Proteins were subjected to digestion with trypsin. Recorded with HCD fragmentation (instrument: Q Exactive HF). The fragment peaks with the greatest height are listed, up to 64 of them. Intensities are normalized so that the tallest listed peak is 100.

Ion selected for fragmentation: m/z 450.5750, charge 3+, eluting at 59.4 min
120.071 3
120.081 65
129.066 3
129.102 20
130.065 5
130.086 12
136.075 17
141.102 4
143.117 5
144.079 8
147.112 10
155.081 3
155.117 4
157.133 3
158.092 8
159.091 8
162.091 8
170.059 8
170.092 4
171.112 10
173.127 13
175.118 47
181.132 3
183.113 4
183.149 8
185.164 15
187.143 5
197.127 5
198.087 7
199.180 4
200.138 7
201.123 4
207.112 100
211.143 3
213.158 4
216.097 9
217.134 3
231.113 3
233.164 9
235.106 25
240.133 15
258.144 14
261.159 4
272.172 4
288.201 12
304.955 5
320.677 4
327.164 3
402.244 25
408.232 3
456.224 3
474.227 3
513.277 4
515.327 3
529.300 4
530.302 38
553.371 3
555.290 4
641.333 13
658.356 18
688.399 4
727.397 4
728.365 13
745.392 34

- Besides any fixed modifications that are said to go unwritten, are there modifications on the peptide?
  No reportable modification.

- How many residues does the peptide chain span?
  Its length is 12 residues.

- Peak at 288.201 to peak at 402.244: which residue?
  They sit 114.043 apart, and that matches asparagine (N) (residue mass 114.043).

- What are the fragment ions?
  120.08 (imm(F)) | 143.12 (int. LG-CO) | 158.09 (y1-NH3) | 171.11 (int. LG) | 173.13 (int. SI-CO) | 175.12 (y1) | 183.11 (int. SI-H2O) | 198.09 (int. SQ-H2O) | 201.12 (int. SI) | 207.11 (a2) | 216.10 (int. SQ) | 233.16 (int. FL-CO) | 235.11 (b2) | 240.13 (int. LGS-H2O) | 258.14 (int. LGS) | 261.16 (int. FL) | 288.20 (y2) | 402.24 (y3) | 513.28 (y4-NH3) | 530.30 (y4) | 641.33 (y5-NH3) | 658.36 (y5) | 728.37 (y6-NH3) | 745.39 (y6)

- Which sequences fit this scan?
  SFLGSISQQNIR
Estimated probability: 0.99

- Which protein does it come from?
  PIH1 domain-containing protein 1 (Pih1d1, Q9CQJ2), residues 169 to 180.

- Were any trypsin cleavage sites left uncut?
  The peptide contains none.